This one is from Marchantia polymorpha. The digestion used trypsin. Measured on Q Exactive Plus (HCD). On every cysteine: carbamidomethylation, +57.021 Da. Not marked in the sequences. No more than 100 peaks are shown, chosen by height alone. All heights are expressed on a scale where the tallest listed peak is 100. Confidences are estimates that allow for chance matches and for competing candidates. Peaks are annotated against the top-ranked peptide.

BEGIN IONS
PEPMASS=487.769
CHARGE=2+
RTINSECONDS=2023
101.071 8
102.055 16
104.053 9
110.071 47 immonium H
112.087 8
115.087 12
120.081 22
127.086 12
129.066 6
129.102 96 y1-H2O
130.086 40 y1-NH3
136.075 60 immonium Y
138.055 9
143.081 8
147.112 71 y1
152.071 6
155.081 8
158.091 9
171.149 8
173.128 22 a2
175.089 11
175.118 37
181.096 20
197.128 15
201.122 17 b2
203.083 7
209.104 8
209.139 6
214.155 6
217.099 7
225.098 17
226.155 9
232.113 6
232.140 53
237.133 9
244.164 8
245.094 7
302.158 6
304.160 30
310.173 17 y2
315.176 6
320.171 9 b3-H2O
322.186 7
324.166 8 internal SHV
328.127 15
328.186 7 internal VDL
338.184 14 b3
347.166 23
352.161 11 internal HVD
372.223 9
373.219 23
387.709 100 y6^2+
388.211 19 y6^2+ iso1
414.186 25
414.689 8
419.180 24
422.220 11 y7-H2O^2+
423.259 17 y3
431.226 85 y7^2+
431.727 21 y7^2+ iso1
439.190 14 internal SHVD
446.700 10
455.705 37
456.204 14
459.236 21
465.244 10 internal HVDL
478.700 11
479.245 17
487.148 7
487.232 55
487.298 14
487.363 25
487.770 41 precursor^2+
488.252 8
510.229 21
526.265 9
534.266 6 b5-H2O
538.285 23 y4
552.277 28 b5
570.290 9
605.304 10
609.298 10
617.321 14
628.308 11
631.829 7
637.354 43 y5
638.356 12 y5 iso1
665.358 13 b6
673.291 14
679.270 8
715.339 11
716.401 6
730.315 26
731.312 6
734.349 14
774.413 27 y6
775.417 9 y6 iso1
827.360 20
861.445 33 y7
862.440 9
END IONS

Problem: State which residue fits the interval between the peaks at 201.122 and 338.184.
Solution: With a residue mass of 137.059, histidine (H) matches the gap of 137.062.

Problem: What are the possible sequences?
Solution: ISHVDLYK
Estimated probability: 99%
Other possibilities: none
Likely interfering peptide: M(ox)PGYYDGR, charge 2, m/z 487.70; its peaks: y1 175.118, y2 232.140, b2 245.094, y3 347.166, y4 510.229, y5 673.291, y6 730.315, y7 827.360